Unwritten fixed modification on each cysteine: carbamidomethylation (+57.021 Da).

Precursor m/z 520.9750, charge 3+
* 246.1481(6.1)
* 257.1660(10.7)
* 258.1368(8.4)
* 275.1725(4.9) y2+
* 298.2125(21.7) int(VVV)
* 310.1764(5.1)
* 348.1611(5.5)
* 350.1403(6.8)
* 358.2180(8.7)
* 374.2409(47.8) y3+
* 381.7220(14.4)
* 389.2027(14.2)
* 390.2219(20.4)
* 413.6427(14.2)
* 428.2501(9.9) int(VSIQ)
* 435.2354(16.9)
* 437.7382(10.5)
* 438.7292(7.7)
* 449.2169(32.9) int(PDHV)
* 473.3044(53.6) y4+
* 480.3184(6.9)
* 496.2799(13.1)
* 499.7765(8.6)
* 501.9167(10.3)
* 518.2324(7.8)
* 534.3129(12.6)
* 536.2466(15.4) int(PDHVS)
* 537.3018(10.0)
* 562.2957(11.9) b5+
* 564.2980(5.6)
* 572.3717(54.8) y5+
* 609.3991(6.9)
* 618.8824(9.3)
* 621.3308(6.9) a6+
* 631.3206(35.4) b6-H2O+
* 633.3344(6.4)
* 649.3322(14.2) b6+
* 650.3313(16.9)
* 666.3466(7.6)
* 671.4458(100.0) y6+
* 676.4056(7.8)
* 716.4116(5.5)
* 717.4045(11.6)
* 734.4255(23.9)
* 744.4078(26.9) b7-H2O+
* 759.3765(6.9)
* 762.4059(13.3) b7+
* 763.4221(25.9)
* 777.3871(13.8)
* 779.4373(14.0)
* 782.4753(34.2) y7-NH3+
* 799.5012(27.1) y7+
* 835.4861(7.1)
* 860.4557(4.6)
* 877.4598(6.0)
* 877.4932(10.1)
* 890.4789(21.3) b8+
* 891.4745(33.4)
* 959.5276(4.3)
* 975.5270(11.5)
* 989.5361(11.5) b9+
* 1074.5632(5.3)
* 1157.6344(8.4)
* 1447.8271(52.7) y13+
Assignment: LPDHVSIQVVVVQK, probability 0.99
PTMs: none
Calculated monoisotopic mass: 1559.9035 Da
Precursor error: -0.2 ppm
Matched intensity: 56%
Backbone bonds with an ion: 9 of 13
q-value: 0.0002
Species: Homo sapiens
Neutral mass: 1559.903 Da
Order taken from the database: P2-V5, Q13-K14

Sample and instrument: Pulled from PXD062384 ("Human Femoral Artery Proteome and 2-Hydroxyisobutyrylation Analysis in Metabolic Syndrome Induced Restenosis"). Sample: Homo sapiens. enzyme=trypsin. The instrument in this experiment was timsTOF Pro. Multiply charged fragments may be listed at their singly charged m/z, since the data were charge-deconvoluted.